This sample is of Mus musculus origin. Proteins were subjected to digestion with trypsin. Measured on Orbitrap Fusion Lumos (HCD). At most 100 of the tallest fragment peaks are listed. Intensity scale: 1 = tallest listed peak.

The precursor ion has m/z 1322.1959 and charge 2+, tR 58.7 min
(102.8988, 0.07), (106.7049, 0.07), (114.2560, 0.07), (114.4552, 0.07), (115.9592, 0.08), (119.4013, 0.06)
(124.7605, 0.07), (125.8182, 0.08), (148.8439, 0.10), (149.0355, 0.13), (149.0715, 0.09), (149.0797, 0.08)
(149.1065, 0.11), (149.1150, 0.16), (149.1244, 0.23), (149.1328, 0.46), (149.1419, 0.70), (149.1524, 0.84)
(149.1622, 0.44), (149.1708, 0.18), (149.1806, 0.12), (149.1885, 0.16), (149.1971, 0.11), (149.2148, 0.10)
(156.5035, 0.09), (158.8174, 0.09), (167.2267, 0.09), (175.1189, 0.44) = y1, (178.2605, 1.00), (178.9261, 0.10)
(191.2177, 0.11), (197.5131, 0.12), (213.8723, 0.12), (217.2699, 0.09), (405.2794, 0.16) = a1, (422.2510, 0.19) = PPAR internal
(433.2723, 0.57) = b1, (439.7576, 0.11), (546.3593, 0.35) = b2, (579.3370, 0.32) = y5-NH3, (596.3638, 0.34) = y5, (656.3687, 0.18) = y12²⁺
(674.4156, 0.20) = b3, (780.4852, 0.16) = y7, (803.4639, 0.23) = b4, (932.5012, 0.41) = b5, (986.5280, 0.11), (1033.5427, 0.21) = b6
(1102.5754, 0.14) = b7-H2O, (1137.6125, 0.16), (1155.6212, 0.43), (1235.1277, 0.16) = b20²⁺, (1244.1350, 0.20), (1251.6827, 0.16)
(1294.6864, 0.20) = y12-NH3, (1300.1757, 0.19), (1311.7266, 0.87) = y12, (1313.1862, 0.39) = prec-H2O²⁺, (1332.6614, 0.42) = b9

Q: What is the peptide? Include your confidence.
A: [TMTpro]-QLQEETSPDGIMTEALPPARR, near certain, 99%

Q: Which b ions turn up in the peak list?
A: b1, b2, b3, b4, b5, b6, b9 and b20.

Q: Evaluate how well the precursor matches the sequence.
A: The computed m/z is 1322.1902; the error is therefore +4.3 ppm.

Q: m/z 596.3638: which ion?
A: m/z 596.3638 is identified as y5, representing the last 5 residues (PPARR), charge 1+.

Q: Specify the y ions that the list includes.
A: y1, y5, y7 and y12.